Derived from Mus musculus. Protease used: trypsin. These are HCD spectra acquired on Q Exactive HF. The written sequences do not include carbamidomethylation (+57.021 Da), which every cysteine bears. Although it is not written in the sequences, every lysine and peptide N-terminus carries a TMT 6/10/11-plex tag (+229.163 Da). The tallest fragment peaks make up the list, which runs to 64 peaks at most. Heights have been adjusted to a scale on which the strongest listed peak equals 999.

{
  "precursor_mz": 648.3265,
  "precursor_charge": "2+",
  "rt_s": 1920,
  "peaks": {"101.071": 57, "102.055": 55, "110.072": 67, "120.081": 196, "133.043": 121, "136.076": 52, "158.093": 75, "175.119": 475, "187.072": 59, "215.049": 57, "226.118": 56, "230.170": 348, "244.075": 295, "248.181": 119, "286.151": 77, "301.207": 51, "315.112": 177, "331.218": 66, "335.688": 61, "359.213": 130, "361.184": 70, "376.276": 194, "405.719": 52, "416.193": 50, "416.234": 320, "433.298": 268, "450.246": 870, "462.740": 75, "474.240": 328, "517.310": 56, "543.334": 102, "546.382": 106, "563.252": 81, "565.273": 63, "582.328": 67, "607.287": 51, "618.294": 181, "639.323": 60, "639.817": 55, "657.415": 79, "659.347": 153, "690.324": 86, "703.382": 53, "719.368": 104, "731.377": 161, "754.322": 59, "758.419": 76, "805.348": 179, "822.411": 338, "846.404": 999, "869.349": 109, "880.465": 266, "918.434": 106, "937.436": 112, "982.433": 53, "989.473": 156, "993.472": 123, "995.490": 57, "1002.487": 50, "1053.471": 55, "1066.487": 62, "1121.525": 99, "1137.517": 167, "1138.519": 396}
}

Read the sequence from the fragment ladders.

From precursor m/z 648.3265 and charge 2+, the neutral mass comes to 1294.638 Da.

y series, reading in from the C-terminus, initial value water plus a proton (19.018):
y1 175.119: +156.101 = R
y3 450.246: +275.127 = a gap (could be F + Q, in either order)
y4 565.273: +115.027 = D
y ion 822.411: +257.138 = a gap (could be R + T, in either order)
y ion 937.436: +115.025 = D
The whole peptide (MH+) lies 358.21 above the last y ion, matching E with the terminal +229.16

b series, N-terminal end first, starting from the mass of a proton (1.007):
b1 359.213: +358.206 = E with the terminal +229.16
b2 474.240: +115.027 = D
b4 618.294: +144.054 = a gap (could be G + S, in either order)
b5 731.377: +113.083 = L/I
b6 846.404: +115.027 = D
b7 993.472: +147.068 = F
b8 1121.525: +128.053 = Q
MH+ less water exceeds the last b ion by 156.11, corresponding to R

That gives ED[144.054 Da]LDFQR; these steps do not settle the rest. L stands for leucine or isoleucine, which have the same mass.

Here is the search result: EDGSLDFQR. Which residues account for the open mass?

144.054: GS, 144.053 by calculation
The whole peptide comes to 1294.636 Da, against 1294.638 measured.

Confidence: 0.99
Annotation:
ion	m/z
immonium Q	101.071
immonium E	102.055
immonium F	120.081
y1-NH3	158.093
y1	175.119
intact tag	230.170
y2-NH3	286.151
a1	331.218
b1	359.213
y3	450.246
b2	474.240
y4	565.273
b4	618.294
precursor-H2O^2	639.323
precursor-NH3^2	639.817
a5	703.382
b5	731.377
y7	822.411
b6	846.404
y8	937.436
b7	993.472
b8	1121.525